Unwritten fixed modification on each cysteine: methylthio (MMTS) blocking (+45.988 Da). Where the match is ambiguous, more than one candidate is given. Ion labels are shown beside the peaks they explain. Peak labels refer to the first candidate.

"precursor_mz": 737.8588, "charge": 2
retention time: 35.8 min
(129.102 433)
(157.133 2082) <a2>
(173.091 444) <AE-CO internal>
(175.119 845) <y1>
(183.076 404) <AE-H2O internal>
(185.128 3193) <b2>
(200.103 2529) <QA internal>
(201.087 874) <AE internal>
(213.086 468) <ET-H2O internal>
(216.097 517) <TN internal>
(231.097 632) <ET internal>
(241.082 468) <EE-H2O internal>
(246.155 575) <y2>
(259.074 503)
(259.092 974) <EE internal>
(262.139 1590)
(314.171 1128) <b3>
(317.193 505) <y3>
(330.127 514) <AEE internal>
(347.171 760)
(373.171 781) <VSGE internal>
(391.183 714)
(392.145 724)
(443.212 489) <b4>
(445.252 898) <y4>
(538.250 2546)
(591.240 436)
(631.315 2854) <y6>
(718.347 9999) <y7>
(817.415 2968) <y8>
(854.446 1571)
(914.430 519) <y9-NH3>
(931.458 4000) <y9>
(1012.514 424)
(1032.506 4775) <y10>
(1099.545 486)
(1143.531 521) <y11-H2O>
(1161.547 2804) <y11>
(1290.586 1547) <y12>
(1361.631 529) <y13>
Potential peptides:
1. LAEETNVSGEQAAR - 99%
Mods: none | Elemental formula: C59H99N19O25 | Precursor mass error: -2.0 ppm | Intensity explained: 83% | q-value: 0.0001 | Source protein: BSD domain-containing protein (AXG93_4170s1080, A0A176VM29)

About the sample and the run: The sample originates from Marchantia polymorpha. Enzymatic digestion was performed using trypsin. The fragmentation method was HCD, and the measurements were made on Orbitrap Exploris 480.